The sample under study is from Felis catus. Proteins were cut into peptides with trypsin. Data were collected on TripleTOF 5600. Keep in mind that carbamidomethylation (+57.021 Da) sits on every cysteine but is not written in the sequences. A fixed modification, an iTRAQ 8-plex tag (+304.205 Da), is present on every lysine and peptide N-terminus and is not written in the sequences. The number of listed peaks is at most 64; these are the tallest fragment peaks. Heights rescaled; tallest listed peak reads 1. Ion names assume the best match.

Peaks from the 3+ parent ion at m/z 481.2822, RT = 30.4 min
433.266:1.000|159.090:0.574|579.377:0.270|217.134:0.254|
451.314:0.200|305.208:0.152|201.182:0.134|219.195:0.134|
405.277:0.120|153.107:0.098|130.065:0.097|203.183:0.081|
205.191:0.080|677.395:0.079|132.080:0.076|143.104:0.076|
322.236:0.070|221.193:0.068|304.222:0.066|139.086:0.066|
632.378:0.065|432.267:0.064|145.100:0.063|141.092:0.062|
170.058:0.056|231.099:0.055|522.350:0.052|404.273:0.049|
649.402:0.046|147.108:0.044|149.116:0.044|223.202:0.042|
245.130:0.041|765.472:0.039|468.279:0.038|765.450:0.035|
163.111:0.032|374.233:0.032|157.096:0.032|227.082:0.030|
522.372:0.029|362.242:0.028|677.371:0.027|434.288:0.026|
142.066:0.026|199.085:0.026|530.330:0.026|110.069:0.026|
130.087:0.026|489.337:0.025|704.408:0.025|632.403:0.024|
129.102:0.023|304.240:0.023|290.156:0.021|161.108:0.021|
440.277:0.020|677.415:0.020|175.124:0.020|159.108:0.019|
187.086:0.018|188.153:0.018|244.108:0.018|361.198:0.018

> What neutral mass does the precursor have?
The value is 1440.825 Da, the product of (m/z − 1.00728) and 3.

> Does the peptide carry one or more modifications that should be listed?
Negative.

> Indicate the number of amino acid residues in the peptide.
The peptide is 7 residues long.

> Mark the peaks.
433.266 is b1, 159.090 is immonium W, 579.377 is y3, 451.314 is y1, 305.208 is whole tag, 405.277 is a1, 677.395 is b3, 522.350 is y2, 649.402 is a3, 765.450 is y4, 434.288 is y1-NH3, 530.330 is b2, 244.108 is internal WG

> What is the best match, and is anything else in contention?
QPFWGAK (prob. 0.99)

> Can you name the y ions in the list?
y1, y2, y3 and y4.

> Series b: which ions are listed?
b1, b2 and b3.